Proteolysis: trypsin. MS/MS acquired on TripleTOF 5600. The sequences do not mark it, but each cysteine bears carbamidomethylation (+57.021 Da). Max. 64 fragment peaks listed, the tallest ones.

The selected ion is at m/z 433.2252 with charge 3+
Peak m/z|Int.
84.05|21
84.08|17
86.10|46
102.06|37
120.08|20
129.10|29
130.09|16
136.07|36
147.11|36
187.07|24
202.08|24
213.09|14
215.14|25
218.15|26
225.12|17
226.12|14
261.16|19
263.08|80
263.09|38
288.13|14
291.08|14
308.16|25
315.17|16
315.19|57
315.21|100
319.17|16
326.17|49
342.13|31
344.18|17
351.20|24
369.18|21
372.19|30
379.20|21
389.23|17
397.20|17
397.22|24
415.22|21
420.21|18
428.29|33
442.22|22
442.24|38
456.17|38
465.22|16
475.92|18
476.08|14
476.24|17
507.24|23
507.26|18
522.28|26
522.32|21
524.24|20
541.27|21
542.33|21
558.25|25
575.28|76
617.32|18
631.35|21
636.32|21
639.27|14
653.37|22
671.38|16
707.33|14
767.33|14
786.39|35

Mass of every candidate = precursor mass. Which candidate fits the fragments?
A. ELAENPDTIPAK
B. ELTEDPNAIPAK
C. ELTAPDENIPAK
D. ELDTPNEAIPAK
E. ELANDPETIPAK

C, sequence ELTAPDENIPAK. Tally of matched b and y ions: 4 for A, 5 for B, 9 for C, 4 for D and 4 for E.

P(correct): 0.99
Interpreted peaks: y1 147.11, y2 218.15, y3 315.21, y4 428.29, y5 542.33, y6 671.38, y7 786.39, b3 344.18, b4 415.22, y1-H2O 129.10, y6-H2O 653.37, b2-H2O 225.12, b3-H2O 326.17, b4-H2O 397.20, a1 102.06, a2 215.14, PDEN internal 456.17, immonium E-H2O 84.05, immonium K-NH3 84.08, immonium L/I 86.10